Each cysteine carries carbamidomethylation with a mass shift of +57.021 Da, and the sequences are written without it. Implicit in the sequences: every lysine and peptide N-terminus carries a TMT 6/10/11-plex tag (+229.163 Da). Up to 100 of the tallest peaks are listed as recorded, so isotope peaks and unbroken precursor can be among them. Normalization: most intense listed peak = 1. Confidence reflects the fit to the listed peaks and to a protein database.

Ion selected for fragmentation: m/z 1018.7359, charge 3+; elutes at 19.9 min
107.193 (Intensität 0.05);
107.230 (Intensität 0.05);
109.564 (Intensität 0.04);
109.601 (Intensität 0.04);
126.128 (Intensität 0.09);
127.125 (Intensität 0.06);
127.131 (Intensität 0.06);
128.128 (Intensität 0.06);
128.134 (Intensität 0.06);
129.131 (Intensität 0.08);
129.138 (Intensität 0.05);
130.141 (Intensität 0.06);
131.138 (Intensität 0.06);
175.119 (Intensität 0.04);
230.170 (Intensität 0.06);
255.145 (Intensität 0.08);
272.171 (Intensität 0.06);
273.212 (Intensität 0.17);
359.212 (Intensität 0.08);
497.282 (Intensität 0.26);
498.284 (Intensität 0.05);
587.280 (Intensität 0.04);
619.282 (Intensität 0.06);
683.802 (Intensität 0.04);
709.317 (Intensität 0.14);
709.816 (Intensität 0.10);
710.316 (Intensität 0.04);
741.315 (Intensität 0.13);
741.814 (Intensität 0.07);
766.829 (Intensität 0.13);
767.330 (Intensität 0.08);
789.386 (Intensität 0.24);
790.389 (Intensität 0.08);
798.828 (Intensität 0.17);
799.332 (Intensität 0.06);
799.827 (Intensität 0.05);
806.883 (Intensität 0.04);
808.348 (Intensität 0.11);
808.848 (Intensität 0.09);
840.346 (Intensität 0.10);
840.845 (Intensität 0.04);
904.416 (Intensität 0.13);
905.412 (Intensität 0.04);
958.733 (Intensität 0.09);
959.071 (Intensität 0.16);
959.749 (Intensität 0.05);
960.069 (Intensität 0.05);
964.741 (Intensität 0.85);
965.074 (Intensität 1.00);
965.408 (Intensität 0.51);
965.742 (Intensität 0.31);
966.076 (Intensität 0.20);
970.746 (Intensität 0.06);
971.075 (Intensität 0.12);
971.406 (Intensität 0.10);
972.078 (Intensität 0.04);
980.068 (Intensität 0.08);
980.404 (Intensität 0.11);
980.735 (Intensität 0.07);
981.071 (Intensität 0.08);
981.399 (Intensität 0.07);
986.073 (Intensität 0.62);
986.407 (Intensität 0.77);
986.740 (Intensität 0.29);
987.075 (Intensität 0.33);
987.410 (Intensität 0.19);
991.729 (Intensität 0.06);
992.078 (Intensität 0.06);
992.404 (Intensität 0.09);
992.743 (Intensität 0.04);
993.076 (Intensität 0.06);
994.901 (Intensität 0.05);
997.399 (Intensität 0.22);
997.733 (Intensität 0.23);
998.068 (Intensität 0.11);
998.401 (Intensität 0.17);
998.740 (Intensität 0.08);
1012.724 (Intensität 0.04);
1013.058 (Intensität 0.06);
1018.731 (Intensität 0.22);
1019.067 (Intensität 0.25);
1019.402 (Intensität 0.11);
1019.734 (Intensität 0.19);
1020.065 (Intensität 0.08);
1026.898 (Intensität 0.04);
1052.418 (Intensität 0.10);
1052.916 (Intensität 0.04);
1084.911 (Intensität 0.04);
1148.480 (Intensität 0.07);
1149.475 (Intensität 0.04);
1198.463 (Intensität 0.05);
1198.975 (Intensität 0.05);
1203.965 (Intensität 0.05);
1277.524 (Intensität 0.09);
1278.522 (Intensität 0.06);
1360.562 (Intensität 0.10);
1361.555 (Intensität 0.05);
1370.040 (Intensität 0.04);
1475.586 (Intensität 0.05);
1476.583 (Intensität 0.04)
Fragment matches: y1 175.119, y2 272.171, y5 497.282, y7 789.386, y8 904.416, y10 1148.480, y11 1277.524, b1 359.212, b8++ 619.282, b9++ 683.802, b10++ 741.315, b11++ 798.828, y2-NH3 255.145, y12-H3PO4 1360.562, y13-H3PO4 1475.586, b12-H3PO4++ 840.346, b15-H3PO4++ 1026.898, precursor-H3PO4+++ 986.073, precursor-CH4SO+++ 997.399, precursor-H2O+++ 1012.724, precursor+++ 1018.731, tag ion 230.170, reporter 126.128, reporter 127.125, reporter 127.131, reporter 128.128, reporter 128.134, reporter 129.131, reporter 129.138, reporter 130.141, reporter 131.138, y5 isotope 498.284, b10++ isotope 741.814, y7 isotope 790.389, b11++ isotope 799.332, b11++ 2nd isotope 799.827, b12-H3PO4++ isotope 840.845, y8 isotope 905.412, precursor-H3PO4+++ isotope 986.407, precursor-H3PO4+++ 2nd isotope 986.740, precursor-H3PO4+++ 3rd isotope 987.075, precursor-CH4SO+++ isotope 997.733, precursor-CH4SO+++ 2nd isotope 998.068, precursor-CH4SO+++ 3rd isotope 998.401, precursor-H2O+++ isotope 1013.058, precursor+++ isotope 1019.067, precursor+++ 2nd isotope 1019.402, precursor+++ 3rd isotope 1019.734, y10 isotope 1149.475, y11 isotope 1278.522, y12-H3PO4 isotope 1361.555, y13-H3PO4 isotope 1476.583
Peptide matches:
  ETM(+15.99)SEREEEDDT(+79.97)EEDDYEGPAPR: firm, 99%
Mods: oxidation on M3 and phosphorylation on T12
Monoisotopic mass: 3053.1808 Da
Precursor error: +1.7 ppm
Intensity explained: 51%
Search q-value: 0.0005
From protein: Zona occludens protein 1 (tjp1a, A0A8M2BG85)
Species: Danio rerio
Precursor neutral mass: 3053.186 Da
Order not fixed by the main ion series: T2-E8, E14-D15, Y17-E18, G19-A21

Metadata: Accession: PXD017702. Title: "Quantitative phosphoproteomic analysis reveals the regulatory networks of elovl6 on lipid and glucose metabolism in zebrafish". The sample was prepared from Danio rerio. Conditions of this sample: material: liver; extract: IMAC phosphopeptide enrichment; tmt mix: wild type and elovl6 knockout livers. The enzyme used for digestion was trypsin. Tandem mass spectra were obtained on Q Exactive Plus by means of HCD fragmentation.